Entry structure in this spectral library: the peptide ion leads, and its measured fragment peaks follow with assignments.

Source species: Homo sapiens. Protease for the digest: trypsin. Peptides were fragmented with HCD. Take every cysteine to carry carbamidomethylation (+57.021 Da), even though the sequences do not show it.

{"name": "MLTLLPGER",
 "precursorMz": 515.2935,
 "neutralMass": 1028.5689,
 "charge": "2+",
 "ions": [[120.081, 2], [124.113, 1], [129.102, 1], [138.012, 1], [155.082, 1, "internal-PG"], [158.093, 2, "y1-NH3"], [169.133, 2], [172.116, 22], [175.119, 11, "y1"], [187.144, 11, "internal-LT-CO"], [197.129, 3, "internal-LT-H2O"], [215.139, 13, "internal-LT"], [217.117, 3], [217.137, 75, "a2"], [219.115, 1], [227.176, 1, "internal-LL"], [228.543, 1], [229.622, 2, "y4^2"], [245.132, 25, "b2"], [299.290, 1], [301.150, 2], [310.214, 7, "internal-LTL-H2O"], [328.170, 16, "b3-H2O"], [328.223, 6, "internal-LTL"], [346.180, 18, "b3"], [350.979, 1], [361.185, 2, "y3"], [392.819, 1], [398.204, 2], [413.257, 6], [414.253, 3], [431.270, 2], [441.205, 15], [441.257, 6, "b4-H2O"], [458.236, 96, "y4"], [488.262, 8], [506.287, 2, "prec-H2O^2"], [571.322, 43, "y5"], [670.867, 2], [684.405, 28, "y6"], [744.611, 2], [767.447, 2, "y7-H2O"], [785.452, 100, "y7"], [881.530, 3], [898.539, 3, "y8"], [922.345, 2]]}
ID confidence: 99%

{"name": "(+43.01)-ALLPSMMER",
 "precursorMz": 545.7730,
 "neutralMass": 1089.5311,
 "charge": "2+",
 "ions": [[101.072, 3], [102.056, 7, "Imm-E"], [104.053, 3, "Imm-M"], [110.072, 13], [112.087, 3, "Imm-R-NH3"], [115.051, 12, "b1"], [116.071, 2], [120.081, 25], [129.067, 1], [129.103, 12], [130.065, 4], [130.087, 5], [136.076, 14], [141.102, 1], [143.118, 7], [147.113, 9], [157.097, 2, "internal-PS-CO"], [157.134, 3], [158.093, 4, "y1-NH3"], [159.091, 4], [168.069, 3], [169.098, 3], [171.113, 3], [173.128, 4], [175.119, 27, "y1"], [183.113, 2], [183.149, 2], [185.092, 5, "internal-PS"], [185.129, 5], [185.165, 3], [197.129, 2], [199.108, 2], [199.181, 4, "internal-LL-CO"], [200.140, 16, "a2"], [201.124, 5], [215.140, 3], [217.082, 2], [222.873, 2], [227.176, 1, "internal-LL"], [228.135, 68, "b2"], [243.135, 2], [251.151, 3], [260.198, 2], [269.128, 1], [272.172, 14], [274.157, 2], [287.137, 2, "y2-NH3"], [288.204, 2], [298.123, 2, "internal-PSM-H2O"], [316.133, 7, "internal-PSM"], [341.221, 1, "b3"], [375.667, 10, "y6^2"], [418.177, 2, "y3-NH3"], [435.202, 3, "y3"], [566.240, 5, "y4"], [576.218, 2, "internal-PSMME"], [653.275, 12, "y5"], [662.364, 2], [732.311, 6, "y6-H2O"], [733.299, 8, "y6-NH3"], [750.328, 100, "y6"], [818.380, 6], [863.411, 8, "y7"], [976.498, 3, "y8"]]}
ID confidence: 99%

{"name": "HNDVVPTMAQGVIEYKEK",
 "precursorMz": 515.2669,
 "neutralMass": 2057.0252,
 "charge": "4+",
 "ions": [[110.072, 16, "Imm-H"], [129.103, 15, "y1-H2O"], [136.077, 3, "Imm-Y"], [147.113, 3, "y1"], [171.113, 8, "internal-PT-CO"], [181.098, 6, "internal-PT-H2O"], [199.109, 10, "internal-PT"], [200.103, 4, "internal-AQ"], [205.102, 3, "internal-TM-CO"], [219.609, 11], [230.079, 3, "internal-ND"], [233.096, 4, "internal-TM"], [240.135, 3], [243.135, 4, "internal-IE"], [252.110, 13, "b2"], [258.145, 6, "y2-H2O"], [276.156, 6, "y2"], [292.167, 7, "internal-YK"], [312.140, 6, "internal-PTM-H2O"], [329.144, 4, "internal-NDV"], [330.149, 6, "internal-PTM"], [331.147, 4, "internal-MAQ"], [349.126, 9, "b3-H2O"], [367.137, 40, "b3"], [400.707, 6], [401.183, 6], [404.251, 8, "y3"], [405.221, 5, "y6^2"], [405.728, 3], [418.213, 3], [438.211, 19, "a4"], [466.206, 100, "b4"], [498.597, 7, "y13^3"], [499.201, 3], [529.243, 4, "internal-PTMAQ"], [537.282, 8, "a5"], [538.297, 5, "y9-H2O^2"], [538.795, 6, "y9-H2O^2 M+1"], [565.276, 47, "b5"], [566.766, 11, "b11-H2O^2"], [567.315, 16, "y4"], [568.257, 4], [582.820, 6, "y10^2"], [586.268, 7, "internal-PTMAQG"], [648.340, 8, "y11^2"], [678.348, 5, "y5-H2O"], [685.335, 6], [696.359, 28, "y5"], [698.864, 6, "y12^2"], [703.855, 7], [738.381, 4, "y13-H2O^2"], [738.888, 4, "y13-H2O^2 M+1"], [747.390, 19, "y13^2"], [747.891, 20, "y13^2 M+1"], [809.444, 30, "y6"], [819.433, 4], [908.514, 4, "y7"], [965.535, 21, "y8"], [1076.564, 7, "y9-NH3"], [1093.591, 7, "y9"], [1164.629, 10, "y10"], [1295.668, 4, "y11"], [1406.716, 3], [1407.698, 3]]}
ID confidence: 99%